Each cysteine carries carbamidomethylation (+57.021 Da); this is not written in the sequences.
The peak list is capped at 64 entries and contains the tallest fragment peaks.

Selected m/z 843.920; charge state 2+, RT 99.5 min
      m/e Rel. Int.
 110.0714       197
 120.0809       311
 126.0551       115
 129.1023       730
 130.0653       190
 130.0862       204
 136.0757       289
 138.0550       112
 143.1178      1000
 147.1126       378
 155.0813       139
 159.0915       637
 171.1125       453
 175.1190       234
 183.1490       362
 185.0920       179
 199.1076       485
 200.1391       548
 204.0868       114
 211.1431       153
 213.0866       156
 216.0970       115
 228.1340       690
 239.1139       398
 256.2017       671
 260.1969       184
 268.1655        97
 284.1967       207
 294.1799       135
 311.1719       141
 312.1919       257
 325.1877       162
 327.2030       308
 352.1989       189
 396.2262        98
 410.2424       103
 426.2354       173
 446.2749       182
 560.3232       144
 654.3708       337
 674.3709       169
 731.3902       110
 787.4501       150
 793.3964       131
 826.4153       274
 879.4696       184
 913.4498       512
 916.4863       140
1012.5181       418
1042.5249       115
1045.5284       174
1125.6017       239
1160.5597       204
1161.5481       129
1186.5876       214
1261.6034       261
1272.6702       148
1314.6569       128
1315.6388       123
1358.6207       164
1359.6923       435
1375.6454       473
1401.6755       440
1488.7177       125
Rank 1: TPINTDEELNNWLK (confidence 0.99)
Mods: none
Chemical formula: C74H115N19O26
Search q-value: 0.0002
Source protein: Protein Skeletor (GEV33_009495, A0A8J6HFP8)
Taxon: Tenebrio molitor
Neutral mass: 1685.825 Da
Order not shown by the fragments: none
Labelled peaks: 129.1023 (y1-H2O), 130.0862 (y1-NH3), 147.1126 (y1), 159.0915 (imm. W), 171.1125 (a2), 199.1076 (b2), 260.1969 (y2), 284.1967 (a3), 294.1799 (b3-H2O), 312.1919 (b3), 325.1877 (int. PIN), 426.2354 (b4), 446.2749 (y3), 560.3232 (y4), 674.3709 (y5), 787.4501 (y6), 793.3964 (y13++), 916.4863 (y7), 1045.5284 (y8), 1160.5597 (y9), 1261.6034 (y10), 1358.6207 (y11-NH3), 1375.6454 (y11), 1488.7177 (y12)

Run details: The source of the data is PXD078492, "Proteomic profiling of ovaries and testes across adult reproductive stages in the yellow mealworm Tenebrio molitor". Source organism: Tenebrio molitor. Experimental condition: material: ovary; time: 1 days post-eclosion. The protease here was trypsin. Spectra were acquired by HCD fragmentation; the instrument was Q Exactive HF.